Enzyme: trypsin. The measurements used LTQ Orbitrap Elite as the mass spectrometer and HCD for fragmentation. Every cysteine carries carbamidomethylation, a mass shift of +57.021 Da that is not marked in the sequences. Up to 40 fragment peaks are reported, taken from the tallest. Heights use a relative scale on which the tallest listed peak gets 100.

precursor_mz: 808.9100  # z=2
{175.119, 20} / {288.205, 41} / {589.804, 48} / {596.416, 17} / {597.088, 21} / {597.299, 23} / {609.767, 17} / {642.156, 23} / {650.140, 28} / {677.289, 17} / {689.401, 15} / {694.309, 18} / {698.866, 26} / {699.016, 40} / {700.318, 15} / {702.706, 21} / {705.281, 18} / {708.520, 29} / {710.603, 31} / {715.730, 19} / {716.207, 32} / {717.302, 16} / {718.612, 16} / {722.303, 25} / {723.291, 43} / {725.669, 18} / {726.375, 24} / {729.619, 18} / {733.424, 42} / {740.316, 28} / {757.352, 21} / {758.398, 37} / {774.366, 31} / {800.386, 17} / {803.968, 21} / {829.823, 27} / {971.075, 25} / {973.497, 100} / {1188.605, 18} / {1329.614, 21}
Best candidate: TVDLSQPHAQHDIR
Estimated confidence: fairly high
Alternatives: none close
Modifications: none
Molecular formula: C68H109N23O23
Calculated mass: 1615.8067 Da
Mass error: -0.8 ppm
Intensity explained: 24%
Bonds covered: 5 of 13
Precursor neutral mass: 1615.805 Da
Residues the ladder does not order: V2-L4, S5-Q6, P7-D12
Peak labels: 175.119 y1, 288.205 y2, 758.398 y13++, 800.386 p-NH3++, 973.497 y8, 1188.605 y10, 1329.614 b12